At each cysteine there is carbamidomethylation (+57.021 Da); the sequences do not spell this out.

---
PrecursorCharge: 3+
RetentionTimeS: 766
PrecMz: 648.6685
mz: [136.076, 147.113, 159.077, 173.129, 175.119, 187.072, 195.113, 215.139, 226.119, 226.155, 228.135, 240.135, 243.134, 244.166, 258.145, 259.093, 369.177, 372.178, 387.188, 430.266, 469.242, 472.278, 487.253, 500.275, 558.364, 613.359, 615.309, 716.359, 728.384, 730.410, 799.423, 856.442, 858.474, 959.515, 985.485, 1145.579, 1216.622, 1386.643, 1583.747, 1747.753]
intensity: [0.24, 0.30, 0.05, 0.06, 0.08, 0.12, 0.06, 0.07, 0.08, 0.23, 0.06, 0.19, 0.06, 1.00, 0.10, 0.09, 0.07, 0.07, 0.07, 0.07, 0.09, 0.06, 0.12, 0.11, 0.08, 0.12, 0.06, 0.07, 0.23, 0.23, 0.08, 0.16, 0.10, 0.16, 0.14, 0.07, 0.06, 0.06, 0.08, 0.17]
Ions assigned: 147.113 -> y1 +K, 244.166 -> y2 +P, 430.266 -> y4 +SV, 558.364 -> y5 +K, 730.410 -> y7 +GD, 858.474 -> y8 +Q, 959.515 -> y9 +T, 1145.579 -> y11 +GE, 1216.622 -> y12 +A, 258.145 -> b2 +KE, 387.188 -> b3 +E, 500.275 -> b4 +L, 613.359 -> b5 +L, 728.384 -> b6 +D, 799.423 -> b7 +A, 856.442 -> b8 +G, 985.485 -> b9 +E, 1386.643 -> b13, 226.155 -> y2-H2O, 240.135 -> b2-H2O, 369.177 -> b3-H2O, 1583.747 -> b15-H2O, 472.278 -> a4, 159.077 -> int(DA-CO), 187.072 -> int(DA), 215.139 -> int(EL-CO), 243.134 -> int(EL), 259.093 -> int(EE), 372.178 -> int(EEL)
Best hit: KEELLDAGETQGDKSVPK (prob. 0.99)
Modified residues: none
Formula: C82H138N22O32
Monoisotopic mass: 1942.9848 Da
Precursor error: -0.6 ppm
Backbone bonds with an ion: 14 of 17
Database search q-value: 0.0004
Protein match: Plasmodium RESA N-terminal domain-containing protein (PF3D7_1476300, Q8IK74)
Position in protein: 497-514
Stretches of unproven order: K1-E2, G12-D13, S15-V16

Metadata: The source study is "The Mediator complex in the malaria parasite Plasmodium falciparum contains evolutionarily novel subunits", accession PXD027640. Sample: Plasmodium falciparum 3D7. Recorded for this sample: strain: 3D7; genotype: PfMed31 HA-tagged; treatment: bait: PfMed31-HA. The digesting enzyme was trypsin. Instrument used: Q Exactive.